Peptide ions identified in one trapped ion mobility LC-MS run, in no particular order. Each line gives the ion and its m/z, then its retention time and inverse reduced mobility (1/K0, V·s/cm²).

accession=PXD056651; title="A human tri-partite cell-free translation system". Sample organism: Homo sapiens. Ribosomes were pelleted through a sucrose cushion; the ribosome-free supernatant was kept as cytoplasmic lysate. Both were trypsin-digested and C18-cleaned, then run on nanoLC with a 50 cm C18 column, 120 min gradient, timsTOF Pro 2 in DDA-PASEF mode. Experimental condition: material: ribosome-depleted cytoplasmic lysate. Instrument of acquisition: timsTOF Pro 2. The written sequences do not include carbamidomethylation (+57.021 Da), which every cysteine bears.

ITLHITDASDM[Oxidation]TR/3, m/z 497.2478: 44.5 min, 1/K0 0.781
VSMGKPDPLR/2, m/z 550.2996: 30.2 min, 1/K0 0.877
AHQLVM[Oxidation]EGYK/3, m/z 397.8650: 18.6 min, 1/K0 0.698
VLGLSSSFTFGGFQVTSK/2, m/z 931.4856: 101.9 min, 1/K0 1.145
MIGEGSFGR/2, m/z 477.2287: 39.9 min, 1/K0 0.816
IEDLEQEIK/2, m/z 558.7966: 47.9 min, 1/K0 0.857
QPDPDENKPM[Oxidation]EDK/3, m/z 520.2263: 9.7 min, 1/K0 0.808
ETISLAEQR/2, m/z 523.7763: 34.6 min, 1/K0 0.837
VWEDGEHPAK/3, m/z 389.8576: 15.2 min, 1/K0 0.698
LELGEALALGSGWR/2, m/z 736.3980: 95.4 min, 1/K0 1.001
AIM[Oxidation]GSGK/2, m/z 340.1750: 5.3 min, 1/K0 0.676
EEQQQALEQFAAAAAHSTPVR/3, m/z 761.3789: 77.0 min, 1/K0 1.014
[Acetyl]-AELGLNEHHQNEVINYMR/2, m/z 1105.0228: 67.3 min, 1/K0 1.219
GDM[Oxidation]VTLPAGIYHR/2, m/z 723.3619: 55.8 min, 1/K0 1.010
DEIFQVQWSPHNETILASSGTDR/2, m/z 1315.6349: 85.1 min, 1/K0 1.306
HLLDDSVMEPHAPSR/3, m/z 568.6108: 47.1 min, 1/K0 0.899
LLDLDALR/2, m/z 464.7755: 76.0 min, 1/K0 0.851
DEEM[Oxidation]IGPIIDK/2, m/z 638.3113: 56.1 min, 1/K0 0.938
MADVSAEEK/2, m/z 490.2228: 16.2 min, 1/K0 0.839
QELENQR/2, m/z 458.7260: 9.6 min, 1/K0 0.780
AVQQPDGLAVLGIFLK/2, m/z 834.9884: 104.9 min, 1/K0 1.091
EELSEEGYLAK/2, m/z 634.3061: 43.7 min, 1/K0 0.937
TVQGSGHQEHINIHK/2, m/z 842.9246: 11.2 min, 1/K0 1.110
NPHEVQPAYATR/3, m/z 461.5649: 18.2 min, 1/K0 0.783
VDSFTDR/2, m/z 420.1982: 19.2 min, 1/K0 0.750
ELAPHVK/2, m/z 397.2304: 15.6 min, 1/K0 0.756
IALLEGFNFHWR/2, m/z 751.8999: 97.1 min, 1/K0 1.083
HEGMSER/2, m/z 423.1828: 6.3 min, 1/K0 0.767
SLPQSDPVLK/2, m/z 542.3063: 42.9 min, 1/K0 0.854
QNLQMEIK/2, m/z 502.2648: 39.3 min, 1/K0 0.855
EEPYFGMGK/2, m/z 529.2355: 48.4 min, 1/K0 0.847
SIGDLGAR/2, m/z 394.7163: 28.2 min, 1/K0 0.741
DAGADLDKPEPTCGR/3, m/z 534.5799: 24.8 min, 1/K0 0.809
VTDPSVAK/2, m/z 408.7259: 14.3 min, 1/K0 0.752
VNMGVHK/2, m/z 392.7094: 8.5 min, 1/K0 0.738
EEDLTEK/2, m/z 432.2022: 12.4 min, 1/K0 0.804
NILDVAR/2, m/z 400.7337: 47.6 min, 1/K0 0.755
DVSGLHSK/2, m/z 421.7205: 10.0 min, 1/K0 0.774
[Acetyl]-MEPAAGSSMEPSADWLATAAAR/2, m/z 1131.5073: 103.4 min, 1/K0 1.243
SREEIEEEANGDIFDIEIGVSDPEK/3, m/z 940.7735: 86.7 min, 1/K0 0.988
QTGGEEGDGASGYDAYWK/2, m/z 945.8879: 50.3 min, 1/K0 1.082
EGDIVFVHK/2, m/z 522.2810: 38.6 min, 1/K0 0.845
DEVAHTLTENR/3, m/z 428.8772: 22.5 min, 1/K0 0.719
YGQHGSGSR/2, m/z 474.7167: 1.3 min, 1/K0 0.773
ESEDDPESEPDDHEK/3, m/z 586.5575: 11.6 min, 1/K0 0.834
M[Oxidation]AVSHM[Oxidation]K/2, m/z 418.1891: 8.7 min, 1/K0 0.749
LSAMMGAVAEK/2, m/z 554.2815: 46.7 min, 1/K0 0.862
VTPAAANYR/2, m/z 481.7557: 19.8 min, 1/K0 0.814
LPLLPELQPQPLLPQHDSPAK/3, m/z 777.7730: 94.9 min, 1/K0 0.974